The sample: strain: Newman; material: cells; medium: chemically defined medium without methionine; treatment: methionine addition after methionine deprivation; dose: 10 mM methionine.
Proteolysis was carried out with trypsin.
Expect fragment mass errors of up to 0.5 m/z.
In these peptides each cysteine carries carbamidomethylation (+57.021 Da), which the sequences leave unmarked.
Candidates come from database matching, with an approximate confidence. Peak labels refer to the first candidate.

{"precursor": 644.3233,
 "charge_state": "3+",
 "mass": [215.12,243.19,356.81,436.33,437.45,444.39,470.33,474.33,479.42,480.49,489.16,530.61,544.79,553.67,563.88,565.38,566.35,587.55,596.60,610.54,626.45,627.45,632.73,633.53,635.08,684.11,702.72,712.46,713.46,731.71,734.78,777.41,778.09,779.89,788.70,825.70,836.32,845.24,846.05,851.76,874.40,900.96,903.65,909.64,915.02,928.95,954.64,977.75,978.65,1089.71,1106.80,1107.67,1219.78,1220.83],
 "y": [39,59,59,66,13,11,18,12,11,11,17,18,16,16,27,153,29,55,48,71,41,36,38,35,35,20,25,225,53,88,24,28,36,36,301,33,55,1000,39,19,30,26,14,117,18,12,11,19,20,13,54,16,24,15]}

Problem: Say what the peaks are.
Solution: 436.33: y3, 565.38: y4, 712.46: y5, 356.81: y5++, 731.71: y11++, 788.70: y12++, 845.24: y13++, 909.64: y14++, 243.19: b2, 470.33: b4, 1219.78: b10, 610.54: b10++, 437.45: y3 M+1, 566.35: y4 M+1, 713.46: y5 M+1, 1220.83: b10 M+1

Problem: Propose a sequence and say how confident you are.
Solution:
- LEINYKTDELFENFR	near certain, 99%

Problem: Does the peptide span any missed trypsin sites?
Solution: 1 in total, after K6.

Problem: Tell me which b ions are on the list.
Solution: b2, b4 and b10.

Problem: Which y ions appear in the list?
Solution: y3, y4, y5, y11, y12, y13 and y14.